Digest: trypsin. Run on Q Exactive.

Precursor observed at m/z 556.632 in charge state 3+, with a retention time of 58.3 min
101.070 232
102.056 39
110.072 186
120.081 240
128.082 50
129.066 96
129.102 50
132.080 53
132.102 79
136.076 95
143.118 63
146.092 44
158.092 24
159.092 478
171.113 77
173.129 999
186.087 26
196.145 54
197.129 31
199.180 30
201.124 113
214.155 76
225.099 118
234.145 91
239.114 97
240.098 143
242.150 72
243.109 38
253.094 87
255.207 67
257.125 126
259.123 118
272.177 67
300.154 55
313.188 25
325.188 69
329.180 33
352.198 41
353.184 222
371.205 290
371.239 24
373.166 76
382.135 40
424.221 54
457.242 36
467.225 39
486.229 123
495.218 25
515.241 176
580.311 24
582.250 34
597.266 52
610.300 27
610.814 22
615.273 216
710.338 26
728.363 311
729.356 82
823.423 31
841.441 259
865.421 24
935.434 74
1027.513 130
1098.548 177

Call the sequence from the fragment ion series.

Neutral precursor mass: 1666.874 Da, from m/z 556.632 at charge 3+.

y-ion series, C-terminus onward, starting at 19.018 (water plus a proton):
y2 234.145: +215.127 = tentatively K + S, order unknown
y3 371.205: +137.060 = H
y4 486.229: +115.024 = D
y5 615.273: +129.044 = E
y6 728.363: +113.090 = L/I
y7 841.441: +113.078 = L/I
y8 1027.513: +186.072 = W
y9 1098.548: +71.035 = A
Subtracting the last y ion from MH+: 569.33 = residues not identified by this step

Reading from the N-terminal end, the b series starts at a proton (1.007):
b2 201.124: +200.117 = tentatively L/I + S, or T + V, order unknown
b3 329.180: +128.056 = Q
b4 457.242: +128.062 = Q

Across the two ladders, b 457.242 to the complement of y 1098.548: 113.10 = L/I

Sequence with mass gaps: {200.117}QQLAWLLEDH{215.127}. Read L as L or I.

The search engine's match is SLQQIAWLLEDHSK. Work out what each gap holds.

200.117: SL, 200.116 by calculation
215.127: SK, 215.127 by calculation
Calculated mass 1666.868 Da; observed 1666.874 Da.

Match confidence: confident
Assignments:
234.15	y2
371.21	y3
486.23	y4
615.27	y5
728.36	y6
841.44	y7
1027.51	y8
1098.55	y9
201.12	b2
329.18	b3
457.24	b4
129.10	y1-H2O
597.27	y5-H2O
710.34	y6-H2O
823.42	y7-H2O
173.13	a2
214.16	int(LQ-CO)
225.10	int(HS)
242.15	int(LQ)
253.09	int(DH)
257.13	int(QQ)
313.19	int(QIA)
382.14	int(EDH)
495.22	int(LEDH)
101.07	immonium Q
102.06	immonium E
110.07	immonium H
159.09	immonium W